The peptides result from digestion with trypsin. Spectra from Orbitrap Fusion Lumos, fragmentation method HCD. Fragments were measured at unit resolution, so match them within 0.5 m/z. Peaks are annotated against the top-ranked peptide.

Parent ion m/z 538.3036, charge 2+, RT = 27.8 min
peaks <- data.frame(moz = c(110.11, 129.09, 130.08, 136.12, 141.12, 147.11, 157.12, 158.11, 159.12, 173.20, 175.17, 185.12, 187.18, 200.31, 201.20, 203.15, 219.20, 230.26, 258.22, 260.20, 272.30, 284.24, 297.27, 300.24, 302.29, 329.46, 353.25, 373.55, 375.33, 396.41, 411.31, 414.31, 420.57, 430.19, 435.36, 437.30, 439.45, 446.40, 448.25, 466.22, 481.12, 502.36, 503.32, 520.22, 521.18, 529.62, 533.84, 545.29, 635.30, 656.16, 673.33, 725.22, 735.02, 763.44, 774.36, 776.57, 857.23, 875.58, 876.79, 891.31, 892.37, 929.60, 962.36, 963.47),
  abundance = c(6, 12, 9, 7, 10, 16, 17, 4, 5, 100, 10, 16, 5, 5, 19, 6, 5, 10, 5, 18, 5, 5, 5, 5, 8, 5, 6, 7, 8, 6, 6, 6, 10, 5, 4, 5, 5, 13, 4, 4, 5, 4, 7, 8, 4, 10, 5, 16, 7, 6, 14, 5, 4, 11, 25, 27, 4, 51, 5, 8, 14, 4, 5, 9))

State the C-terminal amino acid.
Lysine (K)

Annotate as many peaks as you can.
147.11  y1
260.20  y2
375.33  y3
446.40  y4
545.29  y5
673.33  y6
774.36  y7
875.58  y8
201.20  b2
302.29  b3
929.60  b9
129.09  y1-H2O
284.24  b3-H2O
173.20  a2
503.32  a5
529.62  prec-H2O^2

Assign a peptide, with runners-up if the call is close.
SLTTQVADLK
Est. probability: 0.99